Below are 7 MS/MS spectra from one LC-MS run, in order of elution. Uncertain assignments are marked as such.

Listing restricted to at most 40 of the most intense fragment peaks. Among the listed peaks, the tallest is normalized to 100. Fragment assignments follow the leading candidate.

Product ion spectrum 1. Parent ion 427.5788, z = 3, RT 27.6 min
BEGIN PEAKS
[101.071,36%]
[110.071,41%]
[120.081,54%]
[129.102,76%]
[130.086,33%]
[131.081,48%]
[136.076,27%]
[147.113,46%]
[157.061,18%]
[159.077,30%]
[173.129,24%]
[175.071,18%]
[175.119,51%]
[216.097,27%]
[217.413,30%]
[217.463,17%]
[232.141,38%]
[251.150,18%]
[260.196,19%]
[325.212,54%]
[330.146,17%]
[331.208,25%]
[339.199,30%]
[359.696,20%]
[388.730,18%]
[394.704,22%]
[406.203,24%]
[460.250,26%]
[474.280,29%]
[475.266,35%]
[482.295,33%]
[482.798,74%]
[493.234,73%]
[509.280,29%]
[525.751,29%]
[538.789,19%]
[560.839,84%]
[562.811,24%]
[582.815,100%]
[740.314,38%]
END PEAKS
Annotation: 175.119 -> y(1) +R, 232.141 -> y(2) +G, 331.208 -> y(3) +V, 460.250 -> y(4) +E, 509.280 -> y(8)-NH3 2+, 582.815 -> y(9)-NH3 2+, 120.081 -> imm F, 136.076 -> imm Y
Best match: VFRRYVEVGR
Conf.: probable, 90%
Mods: none
Error: -0.3 ppm
Explained intensity: 24%
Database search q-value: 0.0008

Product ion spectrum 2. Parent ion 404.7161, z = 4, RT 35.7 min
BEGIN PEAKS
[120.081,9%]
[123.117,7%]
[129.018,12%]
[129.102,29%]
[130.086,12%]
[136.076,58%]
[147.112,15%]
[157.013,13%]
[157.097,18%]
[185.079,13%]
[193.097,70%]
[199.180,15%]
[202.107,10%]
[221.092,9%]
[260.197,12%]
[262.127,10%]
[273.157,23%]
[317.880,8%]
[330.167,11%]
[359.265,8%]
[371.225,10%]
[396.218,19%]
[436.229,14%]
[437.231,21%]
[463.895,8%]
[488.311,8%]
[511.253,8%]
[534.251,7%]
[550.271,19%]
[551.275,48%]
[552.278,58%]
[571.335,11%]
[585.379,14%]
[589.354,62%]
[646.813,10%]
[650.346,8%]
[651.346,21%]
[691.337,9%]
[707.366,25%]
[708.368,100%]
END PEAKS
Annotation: 147.112 -> y(1) +K, 571.335 -> y(5), 646.813 -> y(11) 2+, 463.895 -> y(12) 3+ +P, 129.102 -> y(1)-H2O, 130.086 -> y(1)-NH3, 199.180 -> a(2), 120.081 -> imm F
Best match: LLPSDFDKEGNRPK
Conf.: probable, 90%
Mods: none
Error: -0.8 ppm
Explained intensity: 13%
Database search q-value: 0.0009
From protein: SH3 domain-containing kinase-binding protein 1 (Sh3kbp1, Q8R550)
Position in protein: 369-382
Taxon: Mus musculus

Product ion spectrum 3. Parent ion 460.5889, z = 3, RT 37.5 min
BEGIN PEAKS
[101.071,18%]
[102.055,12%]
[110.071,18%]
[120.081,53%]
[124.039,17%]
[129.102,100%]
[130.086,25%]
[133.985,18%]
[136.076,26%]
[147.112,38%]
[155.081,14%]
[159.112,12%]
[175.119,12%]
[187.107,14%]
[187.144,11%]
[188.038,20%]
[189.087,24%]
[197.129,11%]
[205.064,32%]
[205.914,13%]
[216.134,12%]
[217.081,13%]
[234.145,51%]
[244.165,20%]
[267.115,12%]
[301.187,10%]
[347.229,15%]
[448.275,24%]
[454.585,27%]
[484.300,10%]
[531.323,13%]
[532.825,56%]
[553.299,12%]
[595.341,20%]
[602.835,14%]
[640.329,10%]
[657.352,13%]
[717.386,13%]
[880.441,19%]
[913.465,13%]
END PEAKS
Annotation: 147.112 -> y(1) +K, 234.145 -> y(2) +S, 347.229 -> y(3) +L, 448.275 -> y(4) +T, 595.341 -> y(5) +F, 657.352 -> b(6), 129.102 -> y(1)-H2O, 130.086 -> y(1)-NH3, 216.134 -> y(2)-H2O, 553.299 -> b(5)-NH3, 640.329 -> b(6)-NH3, 101.071 -> a(1), 454.585 -> precursor-H2O 3+, 102.055 -> imm E, 120.081 -> imm F
Best match: QALKESQFTLSK
Conf.: confident, 99%
Mods: none
Error: -0.5 ppm
Explained intensity: 50%
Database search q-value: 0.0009
From protein: General transcription factor IIH subunit 3 (Gtf2h3, Q8VD76)
Position in protein: 25-36
Taxon: Mus musculus

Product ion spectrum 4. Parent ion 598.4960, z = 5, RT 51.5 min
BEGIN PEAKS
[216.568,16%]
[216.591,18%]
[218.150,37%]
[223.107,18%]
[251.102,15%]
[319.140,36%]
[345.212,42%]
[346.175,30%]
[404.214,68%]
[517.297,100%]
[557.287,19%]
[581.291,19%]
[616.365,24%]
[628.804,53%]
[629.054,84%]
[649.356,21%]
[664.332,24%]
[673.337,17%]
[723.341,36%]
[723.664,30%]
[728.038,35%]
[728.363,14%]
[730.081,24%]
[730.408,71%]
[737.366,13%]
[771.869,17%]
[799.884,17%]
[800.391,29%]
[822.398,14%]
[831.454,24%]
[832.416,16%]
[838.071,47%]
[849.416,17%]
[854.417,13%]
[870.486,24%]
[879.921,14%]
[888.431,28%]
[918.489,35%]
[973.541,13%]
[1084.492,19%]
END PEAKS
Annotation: 345.212 -> y(3) +PTK, 557.287 -> y(5) +PD, 838.071 -> y(22) 3+, 251.102 -> b(2) +YS, 832.416 -> b(7), 346.175 -> b(3)-H2O, 223.107 -> a(2)
Best match: YSLIPEEEEEKEEAKAEGLEKPDPTK
Conf.: possible, 60%

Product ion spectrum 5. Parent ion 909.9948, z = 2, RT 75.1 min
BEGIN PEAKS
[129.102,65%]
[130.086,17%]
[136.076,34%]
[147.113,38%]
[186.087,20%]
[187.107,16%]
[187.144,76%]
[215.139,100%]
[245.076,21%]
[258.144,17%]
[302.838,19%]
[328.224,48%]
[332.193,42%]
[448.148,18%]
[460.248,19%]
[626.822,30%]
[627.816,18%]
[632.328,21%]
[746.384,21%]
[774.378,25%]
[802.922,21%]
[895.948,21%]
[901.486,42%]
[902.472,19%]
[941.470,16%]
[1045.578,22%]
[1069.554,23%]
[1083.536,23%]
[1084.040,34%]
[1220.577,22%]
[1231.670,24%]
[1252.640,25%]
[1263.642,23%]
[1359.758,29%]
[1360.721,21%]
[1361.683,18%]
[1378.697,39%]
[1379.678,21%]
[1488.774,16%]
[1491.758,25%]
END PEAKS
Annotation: 147.113 -> y(1) +K, 332.193 -> y(3) +GQ, 460.248 -> y(4) +Q, 774.378 -> y(6) +WQ, 1263.642 -> y(10), 632.328 -> y(10) 2+, 1378.697 -> y(11) +D, 1491.758 -> y(12) +L, 746.384 -> y(12) 2+, 802.922 -> y(13) 2+ +L, 215.139 -> b(2) +TL, 328.224 -> b(3) +L, 1045.578 -> b(9), 1231.670 -> b(10) +W, 1359.758 -> b(11) +Q, 129.102 -> y(1)-H2O, 130.086 -> y(1)-NH3, 258.144 -> y(2)-NH3, 1361.683 -> y(11)-NH3, 187.144 -> a(2), 901.486 -> precursor-NH3 2+, 186.087 -> int QG, 136.076 -> imm Y
Best match: TLLLDAYRVWQQGQK
Conf.: confident, 99%
Mods: none
Error: -2.1 ppm
Explained intensity: 68%
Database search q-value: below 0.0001

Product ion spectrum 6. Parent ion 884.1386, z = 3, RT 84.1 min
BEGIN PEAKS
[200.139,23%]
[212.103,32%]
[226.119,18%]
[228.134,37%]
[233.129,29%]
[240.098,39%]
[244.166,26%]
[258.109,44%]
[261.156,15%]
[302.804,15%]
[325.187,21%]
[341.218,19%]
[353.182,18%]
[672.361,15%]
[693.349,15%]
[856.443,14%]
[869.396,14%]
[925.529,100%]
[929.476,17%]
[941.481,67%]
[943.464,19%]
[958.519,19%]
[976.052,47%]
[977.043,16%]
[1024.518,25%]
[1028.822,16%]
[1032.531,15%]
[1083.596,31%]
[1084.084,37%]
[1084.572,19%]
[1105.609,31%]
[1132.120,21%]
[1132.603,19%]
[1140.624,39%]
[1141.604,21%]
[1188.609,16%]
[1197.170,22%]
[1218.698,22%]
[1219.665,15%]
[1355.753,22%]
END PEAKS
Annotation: 244.166 -> y(2) +PK, 341.218 -> y(3) +P, 1105.609 -> y(9), 1218.698 -> y(10) +L, 1355.753 -> y(11) +H, 925.529 -> y(16) 2+, 976.052 -> y(17) 2+ +T, 1083.596 -> y(19) 2+ +SQ, 1140.624 -> y(20) 2+ +N, 1197.170 -> y(21) 2+ +I, 258.109 -> b(2) +EQ, 240.098 -> b(2)-H2O, 353.182 -> b(3)-H2O, 200.139 -> int IN-CO, 228.134 -> int IN
Best match: EQINSQTPGNLLHLFFTNVRPPK
Conf.: probable, 90%
Mods: none
Error: -3.3 ppm
Explained intensity: 49%
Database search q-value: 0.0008
From protein: HECT domain E3 ubiquitin protein ligase 4 (Hectd4, E9Q2E4)
Position in protein: 3707-3729
Taxon: Mus musculus

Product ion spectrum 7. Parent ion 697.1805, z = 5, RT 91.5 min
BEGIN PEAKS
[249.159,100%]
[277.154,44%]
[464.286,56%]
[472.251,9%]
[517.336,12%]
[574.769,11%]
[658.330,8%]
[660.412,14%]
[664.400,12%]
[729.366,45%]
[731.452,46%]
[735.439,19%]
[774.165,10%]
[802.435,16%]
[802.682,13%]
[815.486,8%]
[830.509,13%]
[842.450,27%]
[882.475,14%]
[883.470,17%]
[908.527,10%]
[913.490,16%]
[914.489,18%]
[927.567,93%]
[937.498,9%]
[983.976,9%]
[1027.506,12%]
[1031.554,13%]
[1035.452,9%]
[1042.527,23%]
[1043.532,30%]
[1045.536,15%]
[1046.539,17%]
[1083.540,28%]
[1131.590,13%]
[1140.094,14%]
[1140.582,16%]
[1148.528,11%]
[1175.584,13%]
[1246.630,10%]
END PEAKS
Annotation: 660.412 -> y(6), 731.452 -> y(7) +A, 830.509 -> y(8) +V, 927.567 -> y(9) +P, 464.286 -> y(9) 2+, 815.486 -> y(15) 2+, 908.527 -> y(17) 2+ +SV, 1031.554 -> y(30) 3+, 277.154 -> b(2) +LY, 249.159 -> a(2)
Best match: LYIGNLSDHAGPADLESVFKDAKIPVAGPFLVK
Conf.: probable, 90%
Mods: none
Error: +0.1 ppm
Explained intensity: 46%
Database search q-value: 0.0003
From protein: Insulin-like growth factor 2 mRNA-binding protein 3 (Igf2bp3, Q9CPN8)
Position in protein: 4-36
Taxon: Mus musculus
Another precursor seems to contribute: RTVDWALAEYM(+15.99)AFGSLLK [z=3] - 472.251 -> b(4), 517.336 -> y(5), 658.330 -> b(5), 664.400 -> y(6), 729.366 -> b(6), 735.439 -> y(7), 842.450 -> b(7), 882.475 -> y(8), 913.490 -> b(8), 1042.527 -> b(9), 1045.536 -> y(9)

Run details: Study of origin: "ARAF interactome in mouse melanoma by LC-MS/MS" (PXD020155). Biological source: Mus musculus. Conditions of this sample: strain: NRAS-mutated mouse melanoma cells; material: cultured melanoma cells; medium: HAM F-12 with 10% fetal bovine serum; extract: anti-ARAF immunoprecipitation, on-bead tryptic digest. The peptides result from digestion with trypsin. Instrument: Q Exactive HF-X, HCD.